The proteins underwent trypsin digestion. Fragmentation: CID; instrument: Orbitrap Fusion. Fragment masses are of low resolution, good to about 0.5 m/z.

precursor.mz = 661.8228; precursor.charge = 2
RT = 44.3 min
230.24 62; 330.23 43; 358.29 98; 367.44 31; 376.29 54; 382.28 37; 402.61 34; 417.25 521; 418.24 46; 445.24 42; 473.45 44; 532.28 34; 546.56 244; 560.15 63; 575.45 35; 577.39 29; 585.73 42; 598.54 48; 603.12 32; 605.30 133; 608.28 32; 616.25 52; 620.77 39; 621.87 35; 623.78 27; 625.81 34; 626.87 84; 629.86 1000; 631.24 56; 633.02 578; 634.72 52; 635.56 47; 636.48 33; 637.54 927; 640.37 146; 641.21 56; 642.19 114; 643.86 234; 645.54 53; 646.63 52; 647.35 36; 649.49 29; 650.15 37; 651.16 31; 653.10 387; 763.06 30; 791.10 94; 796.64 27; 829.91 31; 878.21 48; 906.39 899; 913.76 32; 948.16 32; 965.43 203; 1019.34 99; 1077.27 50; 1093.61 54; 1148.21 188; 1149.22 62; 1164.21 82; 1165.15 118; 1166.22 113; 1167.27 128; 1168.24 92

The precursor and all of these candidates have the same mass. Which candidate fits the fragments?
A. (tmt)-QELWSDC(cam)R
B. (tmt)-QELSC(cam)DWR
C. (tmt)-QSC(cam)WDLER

Option C.

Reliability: confident
Annotated peaks: a1 330.23, b1 358.29, y3 or a2 417.25, b2 445.24, y4 532.28, a3 577.39, b3 605.30, prec-H2O(2+) 653.10, b5 906.39, y7 965.43, b6 1019.34